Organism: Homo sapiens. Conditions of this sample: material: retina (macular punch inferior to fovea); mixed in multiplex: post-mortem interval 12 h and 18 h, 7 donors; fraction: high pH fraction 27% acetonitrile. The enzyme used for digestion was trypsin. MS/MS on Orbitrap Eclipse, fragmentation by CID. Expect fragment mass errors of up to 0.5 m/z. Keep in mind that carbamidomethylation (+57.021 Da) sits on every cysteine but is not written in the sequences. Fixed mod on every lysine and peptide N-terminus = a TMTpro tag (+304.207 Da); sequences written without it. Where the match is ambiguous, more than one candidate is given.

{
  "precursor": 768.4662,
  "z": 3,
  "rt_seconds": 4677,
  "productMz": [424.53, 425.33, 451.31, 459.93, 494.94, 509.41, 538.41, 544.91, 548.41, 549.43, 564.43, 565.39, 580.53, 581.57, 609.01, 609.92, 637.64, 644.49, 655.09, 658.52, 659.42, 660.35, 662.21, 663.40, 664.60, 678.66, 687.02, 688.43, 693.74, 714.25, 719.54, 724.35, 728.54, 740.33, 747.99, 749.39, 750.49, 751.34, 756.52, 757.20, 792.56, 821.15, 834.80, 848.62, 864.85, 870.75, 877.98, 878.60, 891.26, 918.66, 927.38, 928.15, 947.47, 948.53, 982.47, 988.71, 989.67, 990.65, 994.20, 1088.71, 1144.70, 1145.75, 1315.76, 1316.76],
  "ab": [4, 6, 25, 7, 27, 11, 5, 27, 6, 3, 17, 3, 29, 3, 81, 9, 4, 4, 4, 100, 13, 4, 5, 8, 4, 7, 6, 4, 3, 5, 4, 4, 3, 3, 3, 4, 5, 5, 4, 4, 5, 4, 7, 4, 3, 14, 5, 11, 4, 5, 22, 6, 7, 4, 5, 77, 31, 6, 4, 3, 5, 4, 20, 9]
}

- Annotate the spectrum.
  - y(1), 451.31
- y(6)^2+, 494.94
- b(7)^2+, 509.41
- b(8)^2+, 544.91
- y(2), 564.43
- y(2) isotope, 565.39
- b(9)^2+, 580.53
- b(10)^2+, 609.01
- b(11)^2+, 658.52
- y(3), 663.40
- y(3) isotope, 664.60
- b(4), 719.54
- b(13)^2+, 756.52
- y(4), 792.56
- b(15)^2+, 870.75
- b(16)^2+, 927.38
- y(6), 988.71
- y(6) isotope, 989.67
- b(8), 1088.71
- y(8), 1144.70
- y(8) isotope, 1145.75
- b(11), 1315.76
- b(11) isotope, 1316.76

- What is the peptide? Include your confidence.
  TIAEQAVAAGVPVEVIK
Probability correct: 99%
Runners-up: none

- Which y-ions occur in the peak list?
  y1, y2, y3, y4, y6 and y8.